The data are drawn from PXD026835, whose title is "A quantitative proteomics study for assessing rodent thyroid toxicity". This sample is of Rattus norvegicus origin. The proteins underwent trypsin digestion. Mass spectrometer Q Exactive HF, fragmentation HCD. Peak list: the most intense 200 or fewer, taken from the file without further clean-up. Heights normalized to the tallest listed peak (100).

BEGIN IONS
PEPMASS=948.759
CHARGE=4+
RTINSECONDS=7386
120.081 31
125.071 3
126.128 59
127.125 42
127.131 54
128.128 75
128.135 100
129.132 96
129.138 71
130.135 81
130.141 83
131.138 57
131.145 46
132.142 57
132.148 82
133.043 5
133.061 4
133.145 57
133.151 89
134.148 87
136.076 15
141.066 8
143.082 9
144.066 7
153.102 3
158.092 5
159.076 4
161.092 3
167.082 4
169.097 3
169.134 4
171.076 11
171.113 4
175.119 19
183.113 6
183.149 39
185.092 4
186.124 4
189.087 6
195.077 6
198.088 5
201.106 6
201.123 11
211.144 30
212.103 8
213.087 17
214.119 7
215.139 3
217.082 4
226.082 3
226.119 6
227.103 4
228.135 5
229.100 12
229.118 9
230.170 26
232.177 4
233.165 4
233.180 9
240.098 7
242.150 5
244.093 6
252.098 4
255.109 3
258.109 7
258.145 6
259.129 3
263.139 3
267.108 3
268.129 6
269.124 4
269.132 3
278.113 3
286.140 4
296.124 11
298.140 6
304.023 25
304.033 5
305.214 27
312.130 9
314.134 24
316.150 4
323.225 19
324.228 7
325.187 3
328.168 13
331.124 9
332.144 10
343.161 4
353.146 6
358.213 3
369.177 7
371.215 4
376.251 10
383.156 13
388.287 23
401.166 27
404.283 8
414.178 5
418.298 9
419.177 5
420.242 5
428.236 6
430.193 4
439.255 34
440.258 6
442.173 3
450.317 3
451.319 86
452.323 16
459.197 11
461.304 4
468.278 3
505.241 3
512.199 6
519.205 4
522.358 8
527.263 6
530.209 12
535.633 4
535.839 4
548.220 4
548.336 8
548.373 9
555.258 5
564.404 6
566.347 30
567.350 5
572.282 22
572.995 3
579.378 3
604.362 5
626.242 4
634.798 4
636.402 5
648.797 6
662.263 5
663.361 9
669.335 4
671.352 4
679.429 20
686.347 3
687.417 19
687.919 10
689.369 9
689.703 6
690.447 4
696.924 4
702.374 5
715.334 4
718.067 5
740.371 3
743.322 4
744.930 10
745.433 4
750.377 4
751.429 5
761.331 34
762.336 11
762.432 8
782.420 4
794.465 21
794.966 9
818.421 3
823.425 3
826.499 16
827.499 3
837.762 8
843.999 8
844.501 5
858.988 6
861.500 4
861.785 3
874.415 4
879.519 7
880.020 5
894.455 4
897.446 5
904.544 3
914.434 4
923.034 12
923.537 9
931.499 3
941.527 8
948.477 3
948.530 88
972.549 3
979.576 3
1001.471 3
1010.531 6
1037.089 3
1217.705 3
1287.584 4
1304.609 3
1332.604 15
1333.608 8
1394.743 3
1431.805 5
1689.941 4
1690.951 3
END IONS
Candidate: (ac)-TSTSENVLFGM(ox)GNPLLDISAVVDK(tmtpro)DFLDK(tmtpro) [highly likely]
Elemental formula: C156[13C]14H273N35[15N]4O55S
Matched intensity: 66%
Cleavages seen: 20 of 28
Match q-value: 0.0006
Measured neutral mass: 3791.007 Da
Residues the ladder does not order: S2-T3, F9-L16
Fragment assignments: 451.319 [y1], 566.347 [y2], 679.429 [y3], 826.499 [y4], 941.527 [y5], 687.417 [y6++], 744.930 [y7++], 794.465 [y8++], 843.999 [y9++], 879.519 [y10++], 923.034 [y11++], 979.576 [y12++], 1037.089 [y13++], 144.066 [b1], 332.144 [b3], 419.177 [b4], 548.220 [b5], 662.263 [b6], 761.331 [b7], 874.415 [b8], 548.336 [y2-H2O], 213.087 [b2-H2O], 314.134 [b3-H2O], 401.166 [b4-H2O], 530.209 [b5-H2O], 743.322 [b7-H2O], 1332.604 [b13-CH4SO], 258.145 [int SAV], 269.124 [int GNP], 298.140 [int DIS-H2O], 316.150 [int DIS], 324.228 [int PLL], 325.187 [int NPL], 331.124 [int SEN], 343.161 [int ENV], 430.193 [int SENV], 439.255 [int PLLD], 663.361 [int DK(tmtpro)D], 762.432 [int VDK(tmtpro)D], 120.081 [Imm-F], 305.214 [cleaved tag], 126.128 [tag reporter], 127.125 [tag reporter], 127.131 [tag reporter], 128.128 [tag reporter], 128.135 [tag reporter], 129.132 [tag reporter], 129.138 [tag reporter], 130.135 [tag reporter], 130.141 [tag reporter], 131.138 [tag reporter], 131.145 [tag reporter], 132.142 [tag reporter], 132.148 [tag reporter], 133.145 [tag reporter], 133.151 [tag reporter], 134.148 [tag reporter], 440.258 [int PLLD isotope], 452.323 [y1 isotope], 567.350 [y2 isotope], 687.919 [y6++ isotope], 745.433 [y7++ isotope], 762.336 [b7 isotope], 794.966 [y8++ isotope], 827.499 [y4 isotope], 844.501 [y9++ isotope], 880.020 [y10++ isotope], 923.537 [y11++ isotope], 1333.608 [b13-CH4SO isotope]